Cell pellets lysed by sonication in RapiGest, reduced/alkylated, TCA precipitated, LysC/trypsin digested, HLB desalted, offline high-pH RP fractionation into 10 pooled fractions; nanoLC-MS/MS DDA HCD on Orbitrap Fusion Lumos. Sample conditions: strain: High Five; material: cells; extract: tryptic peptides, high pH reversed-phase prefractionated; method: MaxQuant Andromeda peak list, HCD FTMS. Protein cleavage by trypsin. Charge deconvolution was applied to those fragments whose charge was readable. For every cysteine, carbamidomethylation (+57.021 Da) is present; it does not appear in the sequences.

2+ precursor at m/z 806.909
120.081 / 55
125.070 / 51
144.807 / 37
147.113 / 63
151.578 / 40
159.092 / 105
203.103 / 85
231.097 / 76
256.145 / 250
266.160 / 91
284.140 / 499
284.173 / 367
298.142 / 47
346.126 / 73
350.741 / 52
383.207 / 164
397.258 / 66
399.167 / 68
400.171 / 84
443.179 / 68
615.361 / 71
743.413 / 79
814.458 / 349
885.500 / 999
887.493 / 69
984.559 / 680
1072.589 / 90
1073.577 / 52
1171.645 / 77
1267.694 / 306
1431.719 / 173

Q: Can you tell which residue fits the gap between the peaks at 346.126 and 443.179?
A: Between the peaks lies a gap of 97.053, matching proline (P), for which the residue mass is 97.053.

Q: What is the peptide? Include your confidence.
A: TEDPWVAAQAFIHK
Est. probability: 99%
Alternative assignments: nothing close

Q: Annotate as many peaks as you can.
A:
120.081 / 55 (Imm-F)
125.070 / 51 (?)
144.807 / 37 (?)
147.113 / 63 (y1)
151.578 / 40 (?)
159.092 / 105 (Imm-W)
203.103 / 85 (a2)
231.097 / 76 (b2)
256.145 / 250 (internal PW-CO)
266.160 / 91 (y2-H2O)
284.140 / 499 (internal PW)
284.173 / 367 (y2)
298.142 / 47 (?)
346.126 / 73 (b3)
350.741 / 52 (?)
383.207 / 164 (internal PWV)
397.258 / 66 (y3)
399.167 / 68 (internal DPW)
400.171 / 84 (?)
443.179 / 68 (b4)
615.361 / 71 (y5)
743.413 / 79 (y6)
814.458 / 349 (y7)
885.500 / 999 (y8)
887.493 / 69 (?)
984.559 / 680 (y9)
1072.589 / 90 (?)
1073.577 / 52 (?)
1171.645 / 77 (?)
1267.694 / 306 (y11)
1431.719 / 173 (?)

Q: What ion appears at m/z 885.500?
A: The m/z 885.500 peak is y8, meaning the last 8 residues (AAQAFIHK), charge 1+.

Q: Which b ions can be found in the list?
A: b2, b3 and b4.

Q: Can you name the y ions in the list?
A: y1, y2, y3, y5, y6, y7, y8, y9 and y11.